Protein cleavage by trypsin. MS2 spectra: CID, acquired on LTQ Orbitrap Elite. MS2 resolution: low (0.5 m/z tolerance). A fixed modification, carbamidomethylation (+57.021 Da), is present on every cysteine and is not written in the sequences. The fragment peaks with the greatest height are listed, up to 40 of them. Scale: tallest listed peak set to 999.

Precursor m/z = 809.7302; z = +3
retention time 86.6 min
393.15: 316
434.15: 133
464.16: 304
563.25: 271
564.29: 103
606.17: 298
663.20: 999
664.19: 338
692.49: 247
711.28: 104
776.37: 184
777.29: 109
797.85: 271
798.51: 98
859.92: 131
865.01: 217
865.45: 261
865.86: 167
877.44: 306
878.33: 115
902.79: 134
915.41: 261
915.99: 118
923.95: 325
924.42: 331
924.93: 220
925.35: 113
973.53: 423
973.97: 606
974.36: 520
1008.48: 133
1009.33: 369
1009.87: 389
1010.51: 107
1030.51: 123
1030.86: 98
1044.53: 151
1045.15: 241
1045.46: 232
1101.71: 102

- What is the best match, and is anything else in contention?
  * EPIAAVQFHPESIMTLGGDAGMR (very strong)

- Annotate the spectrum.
  434.15  y4
606.17  y6
663.20  y7
776.37  y8
877.44  y9
1008.48  y10
859.92  y16++
924.42  y17++
973.53  y18++
1009.33  y19++
1044.53  y20++
393.15  b4-H2O
464.16  b5-H2O
563.25  b6-H2O
564.29  b6-H2O iso1
664.19  y7 iso1
777.29  y8 iso1
878.33  y9 iso1

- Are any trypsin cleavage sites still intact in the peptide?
  Missed sites: 0.

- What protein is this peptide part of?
  Anthranilate synthase (A4A59_30900, A0A154IAN2, Rhizobium leguminosarum), residues 689 to 711 (not unique: other genes encoding it, 21).